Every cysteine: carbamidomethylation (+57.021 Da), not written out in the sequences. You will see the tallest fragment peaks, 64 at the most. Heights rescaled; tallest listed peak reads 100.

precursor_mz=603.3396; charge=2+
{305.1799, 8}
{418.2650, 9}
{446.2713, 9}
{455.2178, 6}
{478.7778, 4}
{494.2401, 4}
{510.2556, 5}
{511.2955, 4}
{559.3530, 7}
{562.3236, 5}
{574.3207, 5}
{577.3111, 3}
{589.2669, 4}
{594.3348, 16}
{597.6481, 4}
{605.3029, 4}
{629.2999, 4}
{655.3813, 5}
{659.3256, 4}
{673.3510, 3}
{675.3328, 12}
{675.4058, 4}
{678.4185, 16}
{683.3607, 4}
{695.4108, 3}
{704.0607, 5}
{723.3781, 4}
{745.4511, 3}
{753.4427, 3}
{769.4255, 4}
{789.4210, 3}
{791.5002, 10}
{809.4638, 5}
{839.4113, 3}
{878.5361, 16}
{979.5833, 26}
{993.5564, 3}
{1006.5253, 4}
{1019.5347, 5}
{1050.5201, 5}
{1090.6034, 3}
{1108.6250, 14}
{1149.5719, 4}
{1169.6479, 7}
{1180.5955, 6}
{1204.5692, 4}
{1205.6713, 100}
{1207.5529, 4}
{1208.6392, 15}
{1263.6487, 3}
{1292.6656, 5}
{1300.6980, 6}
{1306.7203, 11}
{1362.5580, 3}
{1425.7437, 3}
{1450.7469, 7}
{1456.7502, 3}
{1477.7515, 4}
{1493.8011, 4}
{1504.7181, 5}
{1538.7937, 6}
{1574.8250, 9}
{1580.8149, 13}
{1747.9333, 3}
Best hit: PETSLFIIASK
Confidence: 99%
Other candidates: -
Chemical formula: C56H92N12O17; Theoretical neutral mass: 1204.6703 Da; Precursor mass error: -4.7 ppm; Backbone bonds with an ion: 8 of 10; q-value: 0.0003; Neutral mass: 1204.665 Da; Stretches of unproven order: A9-K11
Assignments:
* 305.1799 = y(3)
* 418.2650 = y(4)
* 678.4185 = y(6)
* 791.5002 = y(7)
* 878.5361 = y(8)
* 979.5833 = y(9)
* 1108.6250 = y(10)
* 675.3328 = b(6)
* 1090.6034 = y(10)-H2O
* 510.2556 = b(5)-H2O
* 594.3348 = parent-H2O++
* 1205.6713 = parent

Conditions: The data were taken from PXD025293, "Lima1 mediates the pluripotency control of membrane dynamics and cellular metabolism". Species sampled: Mus musculus. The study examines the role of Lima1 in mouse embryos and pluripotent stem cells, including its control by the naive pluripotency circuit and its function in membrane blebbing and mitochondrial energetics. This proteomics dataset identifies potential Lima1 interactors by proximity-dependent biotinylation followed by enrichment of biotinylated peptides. Sample conditions: treatment: proximity-dependent biotinylation of Lima1 interactors; extract: anti-biotin antibody enrichment of biotinylated peptides. Protease used: trypsin. MS instrument: timsTOF Pro. Where isotope peaks gave a fragment's charge, it was converted to its singly charged m/z.